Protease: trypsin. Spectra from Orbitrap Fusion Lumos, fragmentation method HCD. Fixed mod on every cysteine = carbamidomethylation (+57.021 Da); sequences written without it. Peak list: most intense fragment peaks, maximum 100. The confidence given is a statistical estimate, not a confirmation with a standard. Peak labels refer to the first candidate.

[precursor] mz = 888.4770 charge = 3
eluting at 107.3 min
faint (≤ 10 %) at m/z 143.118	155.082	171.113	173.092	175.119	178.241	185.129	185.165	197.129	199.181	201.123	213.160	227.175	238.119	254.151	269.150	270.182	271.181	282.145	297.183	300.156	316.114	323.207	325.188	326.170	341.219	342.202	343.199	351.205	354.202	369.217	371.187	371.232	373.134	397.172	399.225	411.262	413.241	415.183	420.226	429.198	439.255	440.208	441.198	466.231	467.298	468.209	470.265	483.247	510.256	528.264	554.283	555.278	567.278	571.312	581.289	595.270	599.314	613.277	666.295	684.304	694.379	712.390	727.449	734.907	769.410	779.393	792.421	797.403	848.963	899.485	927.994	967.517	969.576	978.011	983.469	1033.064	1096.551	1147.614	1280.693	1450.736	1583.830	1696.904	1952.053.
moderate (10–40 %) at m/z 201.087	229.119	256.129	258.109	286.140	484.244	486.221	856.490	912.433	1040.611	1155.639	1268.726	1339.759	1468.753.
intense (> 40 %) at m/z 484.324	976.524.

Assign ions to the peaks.
y1+ +R = 175.119, y4+ +PVI = 484.324, y6+ +KD = 727.449, y7+ +E = 856.490, y8+ +L = 969.576, y9+ +A = 1040.611, y10+ +D = 1155.639, y11+ +L = 1268.726, y12+ +A = 1339.759, y13++ +E = 734.907, y14+ +D = 1583.830, y14++ = 792.421, y15+ +L = 1696.904, y15++ = 848.963, y16++ +T = 899.485, y17++ +G = 927.994, y18+ +P = 1952.053, y18++ = 976.524, y19++ +L = 1033.064, b2+ +AE = 201.087, b3+ +G = 258.109, b5+ +ID = 486.221, b7+ +LL = 712.390, b10+ +PGT = 967.517, y4-NH3+ = 467.298, b5-H2O+ = 468.209, b6-H2O+ = 581.289, b7-H2O+ = 694.379, a2+ = 173.092, int. GI-CO = 143.118, int. PG = 155.082, int. GI = 171.113, int. AL = 185.129, int. VI-CO = 185.165, int. PV = 197.129, int. LL-CO = 199.181, int. ID-CO = 201.123, int. VI = 213.160, int. LL = 227.175, int. ID = 229.119, int. PGT-H2O = 238.119, int. PGT = 256.129, int. EGI-H2O = 282.145, int. GID = 286.140, int. EGI = 300.156, int. DEA = 316.114, int. IDL = 342.202, int. LEK = 371.232, int. GIDL = 399.225, int. LDAL = 413.241, int. EGID = 415.183, int. LDEA = 429.198, int. DLLP = 439.255, int. PGTLD = 484.244

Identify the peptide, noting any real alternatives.
AEGIDLLPGTLDEALDALEKDPVIR (secure, 99%)

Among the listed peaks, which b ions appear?
b2, b3, b5, b7 and b10.

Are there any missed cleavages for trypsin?
1 left uncut: after K20.

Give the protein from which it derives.
Glutamine synthetase (Moth_1764, Q2RHM4), residues 380 to 404 (not unique: other genes encoding it, 1).